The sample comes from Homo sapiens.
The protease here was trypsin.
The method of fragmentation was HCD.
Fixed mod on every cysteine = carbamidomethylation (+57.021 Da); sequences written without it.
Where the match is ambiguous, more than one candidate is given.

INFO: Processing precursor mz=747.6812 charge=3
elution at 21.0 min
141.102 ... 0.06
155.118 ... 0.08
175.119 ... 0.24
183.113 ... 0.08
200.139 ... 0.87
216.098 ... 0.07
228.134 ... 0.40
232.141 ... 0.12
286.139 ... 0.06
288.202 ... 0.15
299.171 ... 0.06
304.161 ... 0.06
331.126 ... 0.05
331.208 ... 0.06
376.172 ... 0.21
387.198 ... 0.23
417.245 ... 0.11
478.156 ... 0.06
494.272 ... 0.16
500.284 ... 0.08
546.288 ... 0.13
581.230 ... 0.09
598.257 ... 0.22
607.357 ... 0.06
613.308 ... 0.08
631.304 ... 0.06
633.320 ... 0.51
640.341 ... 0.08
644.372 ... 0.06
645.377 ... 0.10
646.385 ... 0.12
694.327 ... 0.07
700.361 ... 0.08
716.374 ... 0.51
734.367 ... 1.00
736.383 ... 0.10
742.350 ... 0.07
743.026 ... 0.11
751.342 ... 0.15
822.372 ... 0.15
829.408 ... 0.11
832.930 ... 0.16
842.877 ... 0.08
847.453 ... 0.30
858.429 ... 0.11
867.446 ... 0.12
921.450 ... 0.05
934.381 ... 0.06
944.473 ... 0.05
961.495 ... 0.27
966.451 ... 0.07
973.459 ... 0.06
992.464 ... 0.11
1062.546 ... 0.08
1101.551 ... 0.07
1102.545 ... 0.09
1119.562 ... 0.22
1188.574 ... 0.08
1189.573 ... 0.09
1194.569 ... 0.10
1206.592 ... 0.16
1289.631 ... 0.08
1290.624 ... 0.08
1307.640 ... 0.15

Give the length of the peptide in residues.
Length: 20 residues.

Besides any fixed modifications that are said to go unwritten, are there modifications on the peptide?
Yes, report oxidation on M6.

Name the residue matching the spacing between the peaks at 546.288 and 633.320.
Peak-to-peak difference 87.032; matches serine (S), residue mass 87.032.

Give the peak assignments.
175.12 [y1 +R]; 288.20 [y2 +L]; 417.25 [y3 +E]; 546.29 [y4 +E]; 633.32 [y5 +S]; 734.37 [y6 +T]; 847.45 [y7 +L]; 961.50 [y8 +N]; 1062.55 [y9 +T]; 1119.56 [y10 +G]; 1206.59 [y11 +S]; 1307.64 [y12 +T]; 228.13 [b2 +NI]; 944.47 [y8-NH3]; 1101.55 [y10-H2O]; 1102.55 [y10-NH3]; 1188.57 [y11-H2O]; 1189.57 [y11-NH3]; 1289.63 [y12-H2O]; 1290.62 [y12-NH3]; 200.14 [a2]; 216.10 [internal SQ]; 331.13 [internal SQD]

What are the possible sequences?
NISQDM[Oxidation]TQTSGTNLTSEELR
How sure: 0.99

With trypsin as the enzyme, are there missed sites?
No.

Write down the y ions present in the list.
y1, y2, y3, y4, y5, y6, y7, y8, y9, y10, y11 and y12.

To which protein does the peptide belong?
Ataxin-3 (ATXN3, P54252), residues 263 to 282.

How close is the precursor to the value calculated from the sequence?
The theoretical m/z is 747.6815, which gives an error of -0.4 ppm.